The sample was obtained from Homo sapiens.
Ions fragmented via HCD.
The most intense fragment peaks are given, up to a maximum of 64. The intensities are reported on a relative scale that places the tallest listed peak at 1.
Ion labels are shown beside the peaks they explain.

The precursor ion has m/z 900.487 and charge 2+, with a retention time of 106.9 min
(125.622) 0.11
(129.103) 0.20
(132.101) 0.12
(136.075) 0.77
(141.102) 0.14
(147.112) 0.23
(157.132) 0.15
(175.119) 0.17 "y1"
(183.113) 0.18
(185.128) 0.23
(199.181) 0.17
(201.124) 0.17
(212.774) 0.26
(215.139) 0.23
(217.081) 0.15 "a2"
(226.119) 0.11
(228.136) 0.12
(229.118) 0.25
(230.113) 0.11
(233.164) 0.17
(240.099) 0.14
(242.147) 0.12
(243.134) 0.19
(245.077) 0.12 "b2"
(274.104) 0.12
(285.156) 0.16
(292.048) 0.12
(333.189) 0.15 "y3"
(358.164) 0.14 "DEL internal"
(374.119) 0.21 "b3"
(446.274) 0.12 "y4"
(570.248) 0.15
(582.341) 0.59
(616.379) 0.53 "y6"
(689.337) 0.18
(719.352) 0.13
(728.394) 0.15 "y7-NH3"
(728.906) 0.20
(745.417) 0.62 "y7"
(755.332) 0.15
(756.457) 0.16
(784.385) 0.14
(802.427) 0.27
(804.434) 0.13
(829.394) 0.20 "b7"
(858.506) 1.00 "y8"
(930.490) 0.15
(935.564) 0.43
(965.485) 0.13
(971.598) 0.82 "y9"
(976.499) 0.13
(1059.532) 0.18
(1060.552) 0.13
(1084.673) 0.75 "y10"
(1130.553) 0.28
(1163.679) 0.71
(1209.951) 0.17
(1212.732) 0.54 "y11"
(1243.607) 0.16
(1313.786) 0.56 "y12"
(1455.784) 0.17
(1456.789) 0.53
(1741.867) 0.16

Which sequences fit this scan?
EDELTQLILEGLISAR, near certain
Likely also present: PLRLNLLDLDYELAEQLDNIAEK/3 at m/z 900.15, with 147.112 is y1, 802.427 is y7, 930.490 is y8, 935.564 is b8, 1059.532 is y9, 1163.679 is b10, 1455.784 is b12